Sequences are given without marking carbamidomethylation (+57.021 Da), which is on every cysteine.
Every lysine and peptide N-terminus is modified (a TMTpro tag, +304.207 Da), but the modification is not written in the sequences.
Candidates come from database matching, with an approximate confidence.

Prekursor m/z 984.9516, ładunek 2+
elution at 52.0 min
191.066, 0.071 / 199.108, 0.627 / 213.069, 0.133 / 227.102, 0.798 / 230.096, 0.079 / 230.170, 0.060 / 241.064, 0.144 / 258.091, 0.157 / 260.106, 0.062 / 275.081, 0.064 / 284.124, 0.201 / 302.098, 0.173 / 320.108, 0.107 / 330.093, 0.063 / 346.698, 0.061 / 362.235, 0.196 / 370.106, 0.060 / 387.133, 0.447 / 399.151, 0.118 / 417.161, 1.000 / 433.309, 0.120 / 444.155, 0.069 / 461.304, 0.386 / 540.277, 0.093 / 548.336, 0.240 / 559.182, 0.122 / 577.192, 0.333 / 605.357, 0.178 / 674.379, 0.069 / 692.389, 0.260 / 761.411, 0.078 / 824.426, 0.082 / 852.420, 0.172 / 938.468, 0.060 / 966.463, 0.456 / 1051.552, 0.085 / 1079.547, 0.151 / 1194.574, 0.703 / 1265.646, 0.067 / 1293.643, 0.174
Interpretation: GVSGSCNIDVVCPEGD, 99%
Elemental formula: C73[13C]7H130N20[15N]2O31S2 | Precursor mass error: -0.1 ppm | Backbone bonds with an ion: 14 of 15 | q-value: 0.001 | Source protein: Protease 1 (P15636) | Residues: 206-221 | Neutral mass: 1967.889 Da | Order taken from the database: G15-D16
Assignments: 191.066 (y2 +GD), 320.108 (y3 +E), 417.161 (y4 +P), 577.192 (y5 +C), 362.235 (b1 +G), 461.304 (b2 +V), 548.336 (b3 +S), 605.357 (b4 +G), 692.389 (b5 +S), 852.420 (b6 +C), 966.463 (b7 +N), 1079.547 (b8 +I), 1194.574 (b9 +D), 1293.643 (b10 +V), 302.098 (y3-H2O), 399.151 (y4-H2O), 559.182 (y5-H2O), 674.379 (b5-H2O), 433.309 (a2), 824.426 (a6), 938.468 (a7), 1051.552 (a8), 1265.646 (a10), 199.108 (internal-PE-CO), 227.102 (internal-PE), 230.096 (internal-CP-CO), 258.091 (internal-CP), 260.106 (internal-VC), 275.081 (internal-CN), 284.124 (internal-PEG), 387.133 (internal-CPE), 444.155 (internal-CPEG)

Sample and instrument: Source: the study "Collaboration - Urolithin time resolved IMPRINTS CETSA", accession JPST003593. Sample: Homo sapiens. Sample details: strain: HEK293; material: cells; fraction: 2. Cleavage enzyme: trypsin. The instrument was Q Exactive, and the fragmentation method was HCD.